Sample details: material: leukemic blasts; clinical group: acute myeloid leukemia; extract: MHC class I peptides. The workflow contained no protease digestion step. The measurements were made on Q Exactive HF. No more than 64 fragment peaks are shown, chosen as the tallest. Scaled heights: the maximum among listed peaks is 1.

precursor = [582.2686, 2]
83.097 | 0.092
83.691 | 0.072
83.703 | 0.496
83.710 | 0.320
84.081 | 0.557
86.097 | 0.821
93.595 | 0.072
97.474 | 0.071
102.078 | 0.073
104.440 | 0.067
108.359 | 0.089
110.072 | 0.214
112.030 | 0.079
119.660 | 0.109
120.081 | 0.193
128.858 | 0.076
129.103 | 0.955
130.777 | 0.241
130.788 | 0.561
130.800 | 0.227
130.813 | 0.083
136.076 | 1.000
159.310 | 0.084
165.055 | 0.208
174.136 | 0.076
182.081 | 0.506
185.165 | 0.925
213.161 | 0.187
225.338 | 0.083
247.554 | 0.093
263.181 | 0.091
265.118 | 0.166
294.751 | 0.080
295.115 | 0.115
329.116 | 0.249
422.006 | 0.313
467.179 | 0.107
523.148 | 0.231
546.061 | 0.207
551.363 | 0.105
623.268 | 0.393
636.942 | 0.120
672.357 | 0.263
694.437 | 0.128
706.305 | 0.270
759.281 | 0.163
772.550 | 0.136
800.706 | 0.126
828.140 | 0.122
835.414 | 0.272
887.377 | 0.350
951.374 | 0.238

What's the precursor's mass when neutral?
1162.523 Da [(m/z − 1.00728) × 2].

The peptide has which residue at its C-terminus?
Tyrosine, Y.

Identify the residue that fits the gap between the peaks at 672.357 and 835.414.
The difference is 163.057, which corresponds to tyrosine (Y), residue mass 163.063.

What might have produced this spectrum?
{"VIKSEDYM[Oxidation]Y": "high, 98%"}

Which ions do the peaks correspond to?
| m/z | ion |
|---|---|
| 84.08 | imm. K-NH3 |
| 86.10 | imm. L/I |
| 136.08 | imm. Y |
| 182.08 | y1 |
| 185.17 | a2 |
| 213.16 | b2 |
| 265.12 | y2-CH4SO |
| 329.12 | y2 |
| 672.36 | b6 |
| 759.28 | y6-CH4SO |
| 835.41 | b7 |
| 887.38 | y7-CH4SO |
| 951.37 | y7 |

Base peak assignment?
At m/z 136.076: imm. Y, corresponding to the immonium ion of tyrosine.

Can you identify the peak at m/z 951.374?
Peak m/z 951.374 -> y7: the last 7 residues (KSEDYMY), charge 1+.

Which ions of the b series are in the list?
b2, b6 and b7.